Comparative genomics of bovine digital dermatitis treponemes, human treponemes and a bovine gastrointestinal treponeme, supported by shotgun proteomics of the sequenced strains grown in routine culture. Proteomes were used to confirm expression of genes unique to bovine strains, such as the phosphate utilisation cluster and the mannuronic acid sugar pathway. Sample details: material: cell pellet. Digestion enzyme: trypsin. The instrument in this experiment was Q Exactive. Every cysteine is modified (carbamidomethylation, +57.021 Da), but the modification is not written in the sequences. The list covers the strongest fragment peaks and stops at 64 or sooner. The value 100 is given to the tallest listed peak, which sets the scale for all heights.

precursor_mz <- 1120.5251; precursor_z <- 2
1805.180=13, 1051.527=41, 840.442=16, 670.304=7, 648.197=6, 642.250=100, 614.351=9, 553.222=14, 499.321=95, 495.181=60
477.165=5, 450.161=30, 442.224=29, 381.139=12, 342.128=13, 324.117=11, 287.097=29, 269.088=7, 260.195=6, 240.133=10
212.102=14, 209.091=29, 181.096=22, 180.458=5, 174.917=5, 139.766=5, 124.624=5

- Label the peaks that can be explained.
  260.20 y2
499.32 y5
614.35 y6
840.44 y8
1051.53 y10
209.09 b2
324.12 b3
381.14 b4
495.18 b5
642.25 b6
477.17 b5-H2O
181.10 a2
212.10 int PN
240.13 int PAA
287.10 int DGN
342.13 int PED
553.22 int PNPED

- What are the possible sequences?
  [-17.0265]-QPDGNFPTVSYPNPEDPAALK (99%)

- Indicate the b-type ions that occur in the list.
  b2, b3, b4, b5 and b6.